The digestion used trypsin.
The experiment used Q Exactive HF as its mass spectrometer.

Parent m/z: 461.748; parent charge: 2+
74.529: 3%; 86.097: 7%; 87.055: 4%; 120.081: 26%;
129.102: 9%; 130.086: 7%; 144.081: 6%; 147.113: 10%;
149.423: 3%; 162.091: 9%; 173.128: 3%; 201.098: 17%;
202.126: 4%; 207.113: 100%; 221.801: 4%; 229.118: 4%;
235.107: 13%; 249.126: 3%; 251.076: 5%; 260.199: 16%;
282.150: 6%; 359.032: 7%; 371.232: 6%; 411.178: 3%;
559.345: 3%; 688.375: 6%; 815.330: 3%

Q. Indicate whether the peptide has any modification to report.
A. The answer is no.

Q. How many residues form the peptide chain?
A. The peptide is 8 residues long.

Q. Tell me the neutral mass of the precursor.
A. 921.481 Da, where the mass equals 2 times (m/z − 1.00728).

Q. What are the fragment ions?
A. 147.11 = y(1), 260.20 = y(2), 559.35 = y(5), 688.38 = y(6), 235.11 = b(2), 129.10 = y(1)-18, 130.09 = y(1)-17, 371.23 = y(3)-18, 207.11 = a(2), 229.12 = int. EV, 86.10 = Imm-L/I, 120.08 = Imm-F

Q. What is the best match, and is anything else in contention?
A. SFEVAEIK
Assignment confidence: confident

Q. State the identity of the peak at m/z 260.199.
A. m/z 260.199 is assigned as y(2), that is, the last 2 residues (IK), charge 1+.

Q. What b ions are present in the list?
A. b2.

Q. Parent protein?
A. Aspartate carbamoyltransferase catalytic subunit (pyrB, Q04K46, Streptococcus pneumoniae), residues 60 to 67.

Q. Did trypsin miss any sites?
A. No missed sites.